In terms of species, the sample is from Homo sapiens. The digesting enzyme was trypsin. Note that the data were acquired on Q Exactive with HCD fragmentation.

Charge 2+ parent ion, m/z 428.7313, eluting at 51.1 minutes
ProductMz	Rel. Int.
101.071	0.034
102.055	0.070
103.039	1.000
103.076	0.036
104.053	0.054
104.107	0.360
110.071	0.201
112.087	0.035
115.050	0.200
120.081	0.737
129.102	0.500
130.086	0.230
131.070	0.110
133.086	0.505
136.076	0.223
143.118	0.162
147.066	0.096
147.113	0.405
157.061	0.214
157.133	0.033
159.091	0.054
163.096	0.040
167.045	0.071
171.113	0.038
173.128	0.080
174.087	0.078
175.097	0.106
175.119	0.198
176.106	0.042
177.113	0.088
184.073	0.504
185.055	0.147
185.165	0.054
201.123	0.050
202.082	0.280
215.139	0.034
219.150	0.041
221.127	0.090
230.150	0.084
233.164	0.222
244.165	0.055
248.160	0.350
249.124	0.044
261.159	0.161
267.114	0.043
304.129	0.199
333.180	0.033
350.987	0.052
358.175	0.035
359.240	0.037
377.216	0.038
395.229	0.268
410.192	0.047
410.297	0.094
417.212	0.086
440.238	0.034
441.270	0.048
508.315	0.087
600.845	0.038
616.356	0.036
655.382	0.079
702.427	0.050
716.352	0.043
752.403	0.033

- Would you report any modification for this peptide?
  No modifications to list.

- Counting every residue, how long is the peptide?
  Length: 7 residues.

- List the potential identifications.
  SNFLFTK (very high)

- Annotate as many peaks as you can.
  m/z 147.113: y1+ +K
m/z 248.160: y2+ +T
m/z 395.229: y3+ +F
m/z 508.315: y4+ +L
m/z 655.382: y5+ +F
m/z 202.082: b2+ +SN
m/z 129.102: y1-H2O+
m/z 130.086: y1-NH3+
m/z 230.150: y2-H2O+
m/z 377.216: y3-H2O+
m/z 752.403: y6-NH3+
m/z 184.073: b2-H2O+
m/z 185.055: b2-NH3+
m/z 174.087: a2+
m/z 120.081: immonium F

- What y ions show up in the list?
  y1, y2, y3, y4 and y5.

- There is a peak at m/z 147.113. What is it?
  The m/z 147.113 peak is y1+, meaning the last residue (K), charge 1+.

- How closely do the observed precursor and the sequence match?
  Compared with the calculated m/z (428.7318), the error amounts to -1.2 ppm.

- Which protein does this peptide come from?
  Endothelial PAS domain-containing protein 1 (EPAS1, Q99814), residues 386 to 392.